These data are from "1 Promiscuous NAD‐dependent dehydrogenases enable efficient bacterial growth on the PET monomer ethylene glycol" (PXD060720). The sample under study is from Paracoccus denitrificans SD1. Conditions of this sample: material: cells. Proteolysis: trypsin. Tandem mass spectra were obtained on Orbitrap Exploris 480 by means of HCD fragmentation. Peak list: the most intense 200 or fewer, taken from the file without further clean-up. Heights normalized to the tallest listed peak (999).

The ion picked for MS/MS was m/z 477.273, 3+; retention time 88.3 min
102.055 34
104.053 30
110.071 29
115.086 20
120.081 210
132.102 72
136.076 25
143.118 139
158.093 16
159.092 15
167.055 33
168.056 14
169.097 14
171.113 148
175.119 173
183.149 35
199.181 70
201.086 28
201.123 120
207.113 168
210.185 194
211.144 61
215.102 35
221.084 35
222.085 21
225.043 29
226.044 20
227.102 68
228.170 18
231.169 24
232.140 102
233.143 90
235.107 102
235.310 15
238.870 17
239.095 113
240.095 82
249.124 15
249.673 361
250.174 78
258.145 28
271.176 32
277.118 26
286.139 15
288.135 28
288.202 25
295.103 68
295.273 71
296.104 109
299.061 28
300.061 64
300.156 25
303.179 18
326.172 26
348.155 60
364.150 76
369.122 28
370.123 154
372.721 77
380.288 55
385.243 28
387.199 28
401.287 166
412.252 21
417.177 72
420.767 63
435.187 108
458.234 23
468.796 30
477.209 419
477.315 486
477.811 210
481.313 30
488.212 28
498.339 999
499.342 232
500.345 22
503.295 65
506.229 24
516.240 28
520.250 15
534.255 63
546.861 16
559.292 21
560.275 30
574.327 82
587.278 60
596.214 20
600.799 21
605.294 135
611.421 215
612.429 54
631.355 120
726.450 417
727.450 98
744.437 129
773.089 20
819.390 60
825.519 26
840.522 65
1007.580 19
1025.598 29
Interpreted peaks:
* 102.055 = imm E
* 120.081 = imm F
* 143.118 = a2
* 158.093 = y1-NH3
* 171.113 = b2
* 175.119 = y1
* 183.149 = internal LP-CO
* 201.086 = internal EA
* 207.113 = internal SF-CO
* 211.144 = internal LP
* 215.102 = internal VD
* 235.107 = internal SF
* 249.124 = internal FE-CO
* 249.673 = y4++
* 250.174 = y4++ M+1
* 258.145 = b3
* 271.176 = y2-NH3
* 277.118 = internal FE
* 286.139 = internal AVD
* 288.202 = y2
* 300.156 = internal EAV
* 326.172 = internal DLP
* 348.155 = internal FEA
* 364.150 = internal SFE
* 387.199 = b4-H2O
* 401.287 = y3
* 435.187 = internal ASFE
* 481.313 = y4-NH3
* 498.339 = y4
* 499.342 = y4 M+1
* 500.345 = y4 M+2
* 516.240 = b5-H2O
* 534.255 = b5
* 587.278 = b6-H2O
* 605.294 = b6
* 611.421 = y5
* 612.429 = y5 M+1
* 726.450 = y6
* 727.450 = y6 M+1
* 819.390 = b8
* 825.519 = y7
* 1007.580 = y9-H2O
* 1025.598 = y9
Best match: VASFEAVDLPLIR
Est. probability: 0.99
Mods: none | Monoisotopic mass: 1428.7977 Da | Bonds covered: 11 of 12 | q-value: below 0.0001 | Protein: N-acetylneuraminate synthase (Pden_3556, A1B7Y2) | Protein positions: 133-145 | Observed mass: 1428.797 Da